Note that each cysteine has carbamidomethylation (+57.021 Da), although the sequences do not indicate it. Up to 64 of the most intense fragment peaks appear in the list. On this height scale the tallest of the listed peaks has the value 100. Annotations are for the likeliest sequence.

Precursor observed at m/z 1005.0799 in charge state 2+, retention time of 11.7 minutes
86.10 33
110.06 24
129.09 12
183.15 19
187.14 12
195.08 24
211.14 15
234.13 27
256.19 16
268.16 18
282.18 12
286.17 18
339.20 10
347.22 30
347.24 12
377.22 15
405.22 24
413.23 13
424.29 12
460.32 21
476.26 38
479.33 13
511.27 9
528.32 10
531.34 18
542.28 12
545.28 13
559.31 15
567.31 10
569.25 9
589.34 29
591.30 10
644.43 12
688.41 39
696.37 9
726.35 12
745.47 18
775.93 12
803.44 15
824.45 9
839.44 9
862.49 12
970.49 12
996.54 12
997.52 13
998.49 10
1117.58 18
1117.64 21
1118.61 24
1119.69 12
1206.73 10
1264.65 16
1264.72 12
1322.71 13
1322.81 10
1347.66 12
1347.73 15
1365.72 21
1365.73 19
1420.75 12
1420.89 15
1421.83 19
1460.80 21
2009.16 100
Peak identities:
| m/z | ion |
|---|---|
| 688.41 | b7 |
| 476.26 | b5 |
| 86.10 | immonium L/I |
| 589.34 | b6 |
| 405.22 | b4 |
| 460.32 | y4 |
| 1460.80 | b14-H2O |
| 1365.72 | b13 |
| 531.34 | y5 |
| 745.47 | y7 |
| 1117.58 | b11 |
| 1264.65 | b12 |
| 803.44 | b8 |
| 1347.73 | b13-H2O |
| 559.31 | b11^2+ |
| 644.43 | y6 |
| 996.54 | p-NH3^2+ |
| 282.18 | int. PIA |
| 1119.69 | y10 |
Best candidate: HGPIALVDSNLFTIALLSK
How sure: almost certain, 99%
Mods: none; Matched intensity: 35%; Bonds covered: 11 of 18; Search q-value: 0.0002; From protein: Glutamine--fructose-6-phosphate aminotransferase [isomerizing] (glmS, O26060); Position in protein: 496-514; Taxon: Helicobacter pylori

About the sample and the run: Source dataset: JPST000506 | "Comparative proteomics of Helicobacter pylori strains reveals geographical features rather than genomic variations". Experimental condition: organism: Helicobacter pylori. The protein sample was treated with trypsin for digestion.